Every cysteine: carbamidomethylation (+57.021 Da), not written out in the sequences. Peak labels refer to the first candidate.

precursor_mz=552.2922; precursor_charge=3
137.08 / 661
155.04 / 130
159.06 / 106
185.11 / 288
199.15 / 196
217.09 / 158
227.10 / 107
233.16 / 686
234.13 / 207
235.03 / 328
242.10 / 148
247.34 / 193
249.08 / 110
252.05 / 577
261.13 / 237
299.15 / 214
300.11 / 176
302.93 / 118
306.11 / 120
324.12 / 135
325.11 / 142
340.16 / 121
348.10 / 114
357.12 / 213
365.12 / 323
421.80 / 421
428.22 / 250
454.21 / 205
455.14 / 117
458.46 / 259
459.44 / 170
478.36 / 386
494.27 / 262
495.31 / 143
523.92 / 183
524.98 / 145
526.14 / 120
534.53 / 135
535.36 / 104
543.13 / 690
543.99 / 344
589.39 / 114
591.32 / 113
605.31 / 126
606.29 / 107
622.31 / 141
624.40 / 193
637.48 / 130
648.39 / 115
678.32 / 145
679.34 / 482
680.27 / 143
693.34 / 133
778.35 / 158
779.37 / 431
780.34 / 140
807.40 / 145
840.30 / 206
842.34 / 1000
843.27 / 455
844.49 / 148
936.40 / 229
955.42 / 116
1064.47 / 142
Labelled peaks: y1 +R(+10.01) = 185.11 | y3 +AT = 357.12 | y4 +H = 494.27 | y5 +Q = 622.31 | y6 +A = 693.34 | y7 +N = 807.40 | y8 +E = 936.40 | y9 +Q = 1064.47 | y10++ +L = 589.39 | b2 +NH = 252.05 | b3 +I = 365.12 | b4 +I = 478.36 | b5 +L = 591.32 | y3-NH3 = 340.16 | b2-NH3 = 235.03 | b3-NH3 = 348.10
Candidates, best first:
* NHIILQENAQHATR(+10.01) (near certain)
Modifications: a heavy SILAC label on R14
Elemental formula: C63[13C]6H113N21[15N]4O22
Precursor mass error: -1.6 ppm
Matched intensity: 24%
From protein: CWF19-like protein 1 (CWF19L1, Q69YN2)
Protein positions: 209-222
Measured neutral mass: 1653.855 Da
Stretches of unproven order: N1-H2, A12-T13

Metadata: The sample was obtained from Homo sapiens. The mass spectrometer was Orbitrap Fusion. Fragment masses are of low resolution, good to about 0.5 m/z.